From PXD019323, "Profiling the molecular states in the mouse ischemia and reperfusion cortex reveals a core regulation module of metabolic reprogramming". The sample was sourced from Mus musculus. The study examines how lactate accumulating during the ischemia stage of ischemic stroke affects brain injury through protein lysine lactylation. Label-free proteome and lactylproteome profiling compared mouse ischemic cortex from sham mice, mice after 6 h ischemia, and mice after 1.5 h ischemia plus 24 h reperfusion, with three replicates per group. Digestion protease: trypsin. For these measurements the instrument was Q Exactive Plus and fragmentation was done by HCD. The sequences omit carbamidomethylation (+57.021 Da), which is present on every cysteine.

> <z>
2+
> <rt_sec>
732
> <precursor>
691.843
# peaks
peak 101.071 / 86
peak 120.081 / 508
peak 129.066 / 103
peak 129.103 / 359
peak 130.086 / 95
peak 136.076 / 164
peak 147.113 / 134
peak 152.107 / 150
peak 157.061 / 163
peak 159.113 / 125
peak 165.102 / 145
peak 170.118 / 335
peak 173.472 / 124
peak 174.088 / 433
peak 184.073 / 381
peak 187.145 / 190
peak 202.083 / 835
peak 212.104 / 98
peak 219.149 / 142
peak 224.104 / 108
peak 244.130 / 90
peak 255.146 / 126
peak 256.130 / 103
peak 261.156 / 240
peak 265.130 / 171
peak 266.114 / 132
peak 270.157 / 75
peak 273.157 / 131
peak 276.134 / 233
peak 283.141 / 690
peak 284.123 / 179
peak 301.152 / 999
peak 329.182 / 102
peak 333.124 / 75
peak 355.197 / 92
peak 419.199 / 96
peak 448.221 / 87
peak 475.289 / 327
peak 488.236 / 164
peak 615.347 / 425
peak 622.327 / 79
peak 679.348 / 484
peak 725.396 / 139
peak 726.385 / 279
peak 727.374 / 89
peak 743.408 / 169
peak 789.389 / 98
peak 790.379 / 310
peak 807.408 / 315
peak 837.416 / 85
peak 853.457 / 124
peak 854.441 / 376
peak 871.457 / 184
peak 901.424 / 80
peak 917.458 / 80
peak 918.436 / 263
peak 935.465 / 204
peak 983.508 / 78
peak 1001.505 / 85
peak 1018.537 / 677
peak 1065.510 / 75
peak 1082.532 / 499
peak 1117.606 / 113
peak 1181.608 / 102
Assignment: NSVFQQGM[Oxidation]K[hydroxyisobutyryl]NK
Match probability: 90%
Mods: oxidation on M8 and hydroxyisobutyrylation on K9; Formula: C58H95N17O20S; Share of listed intensity explained: 69%; Bonds covered: 9 of 10; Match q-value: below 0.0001; Observed mass: 1381.671 Da; Stretches of unproven order: N1-S2
Marked peaks: 101.071 -> imm(Q), 120.081 -> imm(F), 129.103 -> y1-H2O+, 130.086 -> y1-NH3+, 147.113 -> y1+, 174.088 -> a2+, 184.073 -> b2-H2O+, 202.083 -> b2+, 244.130 -> y2-NH3+, 261.156 -> y2+, 273.157 -> a3+, 276.134 -> internal FQ, 283.141 -> b3-H2O+, 284.123 -> b3-NH3+, 301.152 -> b3+, 329.182 -> internal K[hydroxyisobutyryl]N, 333.124 -> internal QGM[Oxidation], 419.199 -> internal GM[Oxidation]K[hydroxyisobutyryl], 448.221 -> b4+, 475.289 -> y3+, 615.347 -> y5-CH4SO+, 622.327 -> y4+, 679.348 -> y5+, 743.408 -> y6-CH4SO+, 790.379 -> y6-NH3+, 807.408 -> y6+, 918.436 -> y7-NH3+, 935.465 -> y7+, 1018.537 -> y8-CH4SO+, 1065.510 -> y8-NH3+, 1082.532 -> y8+, 1117.606 -> y9-CH4SO+, 1181.608 -> y9+